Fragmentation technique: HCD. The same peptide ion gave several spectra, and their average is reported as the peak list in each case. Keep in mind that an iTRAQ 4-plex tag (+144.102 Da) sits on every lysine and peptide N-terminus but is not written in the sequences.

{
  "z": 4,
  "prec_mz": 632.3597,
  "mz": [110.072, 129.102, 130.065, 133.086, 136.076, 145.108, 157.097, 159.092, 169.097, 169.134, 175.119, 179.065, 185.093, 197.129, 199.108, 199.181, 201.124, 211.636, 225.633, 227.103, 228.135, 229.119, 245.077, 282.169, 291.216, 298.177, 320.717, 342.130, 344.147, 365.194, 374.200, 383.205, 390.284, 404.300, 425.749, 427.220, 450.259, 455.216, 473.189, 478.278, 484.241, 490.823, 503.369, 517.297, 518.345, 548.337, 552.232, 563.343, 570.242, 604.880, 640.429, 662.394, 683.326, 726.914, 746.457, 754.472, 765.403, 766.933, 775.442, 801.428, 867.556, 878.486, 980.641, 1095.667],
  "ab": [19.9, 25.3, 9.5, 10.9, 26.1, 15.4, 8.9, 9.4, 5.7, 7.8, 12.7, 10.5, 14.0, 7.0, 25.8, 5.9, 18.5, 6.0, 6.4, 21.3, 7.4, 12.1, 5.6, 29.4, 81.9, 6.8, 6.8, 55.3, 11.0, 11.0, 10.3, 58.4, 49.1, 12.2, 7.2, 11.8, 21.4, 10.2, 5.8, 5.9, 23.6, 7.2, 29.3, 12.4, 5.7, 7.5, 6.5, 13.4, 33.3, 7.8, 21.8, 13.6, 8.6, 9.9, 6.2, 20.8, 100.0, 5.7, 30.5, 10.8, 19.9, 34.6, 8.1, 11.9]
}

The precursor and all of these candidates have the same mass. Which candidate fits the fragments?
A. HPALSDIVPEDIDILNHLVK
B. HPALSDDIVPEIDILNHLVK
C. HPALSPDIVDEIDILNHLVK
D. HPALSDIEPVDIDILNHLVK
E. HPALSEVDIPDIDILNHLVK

A - HPALSDIVPEDIDILNHLVK.

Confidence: high
Fragment matches: 110.072 [Imm-H] | 145.108 [whole tag] | 169.097 [int PA] | 169.134 [int VP-28] | 197.129 [int VP] | 199.108 [int PE-28] | 201.124 [int LS] | 225.633 [b3^2+] | 227.103 [int PE] | 228.135 [int LN] | 229.119 [int DI] | 245.077 [int ED] | 282.169 [b1] | 291.216 [y1] | 320.717 [y4^2+] | 342.130 [int PED] | 344.147 [int DID] | 365.194 [int LNH] | 374.200 [b6-18^2+] | 383.205 [b6^2+] | 390.284 [y2] | 450.259 [b3] | 455.216 [int PEDI] | 473.189 [int EDID] | 478.278 [int ILNH] | 484.241 [int PALSD] | 490.823 [y7^2+] | 503.369 [y3] | 517.297 [y12^3+] | 548.337 [y8^2+] | 563.343 [b4] | 570.242 [int PEDID] | 604.880 [y9^2+] | 640.429 [y4] | 662.394 [y10^2+] | 683.326 [int PEDIDI] | 726.914 [y11^2+] | 754.472 [y5] | 765.403 [b6] | 766.933 [y12-17^2+] | 775.442 [y12^2+] | 867.556 [y6] | 878.486 [b7] | 980.641 [y7] | 1095.667 [y8]